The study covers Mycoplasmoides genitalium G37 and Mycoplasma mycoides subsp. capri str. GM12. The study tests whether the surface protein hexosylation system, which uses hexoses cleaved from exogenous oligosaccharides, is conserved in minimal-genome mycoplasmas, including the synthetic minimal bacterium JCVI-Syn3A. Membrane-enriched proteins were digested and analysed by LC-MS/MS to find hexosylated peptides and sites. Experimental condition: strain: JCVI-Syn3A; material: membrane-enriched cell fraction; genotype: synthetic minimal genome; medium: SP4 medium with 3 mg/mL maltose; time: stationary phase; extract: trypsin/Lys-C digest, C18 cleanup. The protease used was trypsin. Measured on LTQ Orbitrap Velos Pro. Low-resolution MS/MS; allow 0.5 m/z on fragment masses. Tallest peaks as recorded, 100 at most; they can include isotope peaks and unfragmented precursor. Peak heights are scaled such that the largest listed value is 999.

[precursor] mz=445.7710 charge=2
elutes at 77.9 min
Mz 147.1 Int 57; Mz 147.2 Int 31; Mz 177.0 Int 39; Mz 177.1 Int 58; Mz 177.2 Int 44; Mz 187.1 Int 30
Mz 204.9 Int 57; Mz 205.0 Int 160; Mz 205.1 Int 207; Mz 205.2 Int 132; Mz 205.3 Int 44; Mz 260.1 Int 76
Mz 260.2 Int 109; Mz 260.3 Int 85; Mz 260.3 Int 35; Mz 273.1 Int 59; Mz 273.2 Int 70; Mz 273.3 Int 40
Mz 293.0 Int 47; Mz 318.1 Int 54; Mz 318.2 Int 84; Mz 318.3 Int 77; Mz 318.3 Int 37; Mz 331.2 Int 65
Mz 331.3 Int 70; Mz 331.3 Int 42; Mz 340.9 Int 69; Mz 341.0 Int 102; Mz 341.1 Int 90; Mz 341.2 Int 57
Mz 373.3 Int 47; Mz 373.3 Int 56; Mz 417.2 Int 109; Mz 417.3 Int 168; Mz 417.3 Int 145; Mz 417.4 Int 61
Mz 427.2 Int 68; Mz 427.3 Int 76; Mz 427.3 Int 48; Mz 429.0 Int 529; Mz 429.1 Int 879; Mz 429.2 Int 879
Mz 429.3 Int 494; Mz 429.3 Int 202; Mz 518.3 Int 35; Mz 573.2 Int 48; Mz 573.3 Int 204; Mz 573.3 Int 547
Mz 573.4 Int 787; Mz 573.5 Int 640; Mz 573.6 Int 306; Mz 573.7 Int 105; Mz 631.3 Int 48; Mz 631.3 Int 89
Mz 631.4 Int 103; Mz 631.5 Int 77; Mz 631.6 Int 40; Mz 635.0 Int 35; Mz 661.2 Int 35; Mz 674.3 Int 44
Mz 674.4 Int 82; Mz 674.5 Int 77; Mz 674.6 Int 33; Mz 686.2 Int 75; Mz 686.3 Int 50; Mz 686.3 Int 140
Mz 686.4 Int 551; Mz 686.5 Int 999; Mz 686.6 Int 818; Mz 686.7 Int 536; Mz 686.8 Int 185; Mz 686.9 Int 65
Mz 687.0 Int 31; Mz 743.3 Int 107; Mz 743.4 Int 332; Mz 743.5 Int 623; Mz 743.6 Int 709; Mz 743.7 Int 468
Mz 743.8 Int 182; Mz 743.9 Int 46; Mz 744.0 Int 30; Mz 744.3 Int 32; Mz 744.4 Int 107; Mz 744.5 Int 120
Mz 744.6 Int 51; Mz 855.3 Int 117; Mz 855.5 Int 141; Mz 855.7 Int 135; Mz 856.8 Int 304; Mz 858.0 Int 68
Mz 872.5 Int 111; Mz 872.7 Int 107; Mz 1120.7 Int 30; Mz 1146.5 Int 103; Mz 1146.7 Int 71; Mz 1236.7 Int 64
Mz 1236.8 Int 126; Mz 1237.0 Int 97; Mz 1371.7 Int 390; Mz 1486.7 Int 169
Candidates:
1. FGIEALIK, favoured
Measured neutral mass: 889.527 Da
Ions assigned: 147.1 (y1), 260.2 (y2), 373.3 (y3), 573.4 (y5), 686.5 (y6), 743.6 (y7), 205.1 (b2), 318.2 (b3), 518.3 (b5), 631.4 (b6), 744.5 (b7), 427.3 (y4-NH3), 187.1 (b2-H2O), 429.3 (b4-H2O), 177.1 (a2)